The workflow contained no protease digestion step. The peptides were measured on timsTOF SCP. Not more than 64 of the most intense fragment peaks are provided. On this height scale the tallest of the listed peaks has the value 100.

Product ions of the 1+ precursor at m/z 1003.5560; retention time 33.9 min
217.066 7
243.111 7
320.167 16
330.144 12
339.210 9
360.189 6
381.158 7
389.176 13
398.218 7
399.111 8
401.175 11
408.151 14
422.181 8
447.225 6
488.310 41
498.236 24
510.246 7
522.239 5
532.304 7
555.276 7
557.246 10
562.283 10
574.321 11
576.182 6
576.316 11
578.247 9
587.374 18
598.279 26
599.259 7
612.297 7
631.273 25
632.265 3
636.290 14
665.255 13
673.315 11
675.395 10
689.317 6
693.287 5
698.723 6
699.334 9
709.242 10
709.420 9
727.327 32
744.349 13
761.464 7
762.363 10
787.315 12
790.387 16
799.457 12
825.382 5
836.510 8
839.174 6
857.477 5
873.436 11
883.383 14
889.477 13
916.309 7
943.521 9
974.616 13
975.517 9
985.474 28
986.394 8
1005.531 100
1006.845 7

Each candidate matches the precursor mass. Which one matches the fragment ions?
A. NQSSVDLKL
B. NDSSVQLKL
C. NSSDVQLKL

Pick A, NQSSVDLKL. Compare the matched b and y ions: 8 for A, 3 for B and 3 for C.

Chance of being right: 99%
What each peak is: 243.111: b2, 330.144: b3, 488.310: y4, 498.236: b5-H2O, 587.374: y5, 631.273: b6, 727.327: b7-NH3, 744.349: b7, 761.464: y7, 889.477: y8